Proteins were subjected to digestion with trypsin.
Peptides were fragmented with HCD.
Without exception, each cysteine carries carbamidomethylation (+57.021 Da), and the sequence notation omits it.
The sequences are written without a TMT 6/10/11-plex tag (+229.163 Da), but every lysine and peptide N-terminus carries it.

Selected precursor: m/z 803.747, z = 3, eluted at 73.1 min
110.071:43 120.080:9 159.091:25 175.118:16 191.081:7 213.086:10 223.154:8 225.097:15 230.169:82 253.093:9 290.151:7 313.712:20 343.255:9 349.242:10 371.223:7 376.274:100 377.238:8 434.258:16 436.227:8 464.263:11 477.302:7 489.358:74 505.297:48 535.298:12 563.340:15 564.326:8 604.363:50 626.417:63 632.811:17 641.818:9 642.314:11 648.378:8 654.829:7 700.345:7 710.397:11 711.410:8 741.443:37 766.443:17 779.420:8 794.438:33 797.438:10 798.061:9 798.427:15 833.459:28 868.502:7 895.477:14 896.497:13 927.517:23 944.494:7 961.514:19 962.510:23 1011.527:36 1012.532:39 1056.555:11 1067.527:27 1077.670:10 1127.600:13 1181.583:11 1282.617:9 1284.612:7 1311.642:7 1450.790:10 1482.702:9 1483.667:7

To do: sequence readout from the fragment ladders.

The precursor has m/z 803.747 and charge 3+, which gives a neutral mass of 2408.219 Da.

Reading from the C-terminal end, the y series starts at water plus a proton (19.018):
y1 376.274: +357.256 = K(+229.16)
y2 489.358: +113.084 = L/I
y3 626.417: +137.059 = H
y4 741.443: +115.026 = D
y5 927.517: +186.074 = W
y6 1056.555: +129.038 = E
y7 1127.600: +71.045 = A
Final y -> MH+: 1281.63 = an unread stretch

b ions, from the N-terminus, starting at a proton (1.007):
b1 377.238: +376.231 = F with the terminal +229.16
b2 434.258: +57.020 = G
b3 505.297: +71.039 = A
b4 604.363: +99.066 = V
b5 794.438: +190.075 = W(+3.99)
b6 895.477: +101.039 = T
b8 1067.527: +172.050 = a gap, perhaps D + G
b9 1181.583: +114.056 = N
b10 1282.617: +101.034 = T
b12 1482.702: +200.085 = a gap, perhaps A + E

Sequence with mass gaps: FGAVW(kyn)T<172.050>NTAEWDHLK. Each L may be isoleucine.

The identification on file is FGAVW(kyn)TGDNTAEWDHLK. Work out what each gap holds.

Gap 172.050 -> GD (172.048)
The peptide's calculated mass is 2408.217 Da.

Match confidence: 90%
Explained peaks: {"376.27": "y1+", "230.17": "cleaved tag", "489.36": "y2+", "626.42": "y3+", "604.36": "b4+", "505.30": "b3+", "110.07": "Imm-H", "741.44": "y4+", "794.44": "b5+", "1067.53": "b8+", "159.09": "Imm-W", "927.52": "y5+", "313.71": "y3++", "766.44": "a5+", "434.26": "b2+", "225.10": "internal DH-CO", "895.48": "b6+", "1127.60": "y7+", "464.26": "y5++", "1056.56": "y6+", "1181.58": "b9+", "349.24": "a1+", "120.08": "Imm-F", "253.09": "internal DH", "1482.70": "b12+", "1282.62": "b10+", "798.06": "prec-NH3+++", "377.24": "b1+", "477.30": "a3+", "290.15": "internal VW(kyn)", "371.22": "y4++"}